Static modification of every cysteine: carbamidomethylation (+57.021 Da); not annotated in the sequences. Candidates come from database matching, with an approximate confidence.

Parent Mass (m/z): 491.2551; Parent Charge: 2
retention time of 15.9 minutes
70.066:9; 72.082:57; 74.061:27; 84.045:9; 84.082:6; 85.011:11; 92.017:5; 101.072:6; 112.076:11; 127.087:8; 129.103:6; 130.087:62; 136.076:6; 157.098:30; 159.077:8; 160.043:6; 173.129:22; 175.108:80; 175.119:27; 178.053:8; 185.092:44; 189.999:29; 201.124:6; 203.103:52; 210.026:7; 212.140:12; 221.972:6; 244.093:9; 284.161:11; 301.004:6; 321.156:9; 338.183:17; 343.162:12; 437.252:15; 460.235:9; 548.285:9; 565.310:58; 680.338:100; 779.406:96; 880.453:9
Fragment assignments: y1+ 175.119 | y2+ 338.183 | y3+ 437.252 | y4+ 565.310 | y5+ 680.338 | y6+ 779.406 | y7+ 880.453 | b2+ 203.103 | y2-NH3+ 321.156 | y4-NH3+ 548.285 | b2-H2O+ 185.092 | b3-H2O+ 284.161 | a1+ 74.061 | a2+ 175.108 | internal TV-CO 173.129 | internal TV 201.124 | internal DQ 244.093 | internal VDQ 343.162 | V immonium 72.082 | Q-NH3 immonium 84.045 | Q immonium 101.072 | Y immonium 136.076
Proposed peptides:
1) TTVDQVYR [99%]
Modified residues: none
Elemental formula: C42H68N12O15
Monoisotopic mass: 980.4927 Da
Mass error: +3.0 ppm
Cleavages seen: 7 of 7
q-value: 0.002
Protein: RNA polymerase subunit sigma-24 (NITINOP_1532, A0A0S4KVU3)
Residues: 10-17
Taxon: Candidatus Nitrospira
Observed mass: 980.496 Da

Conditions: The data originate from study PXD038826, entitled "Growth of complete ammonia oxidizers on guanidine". The sample originates from Candidatus Nitrospira inopinata. Digestion: trypsin. Spectra were acquired by HCD fragmentation; the instrument was Q Exactive HF.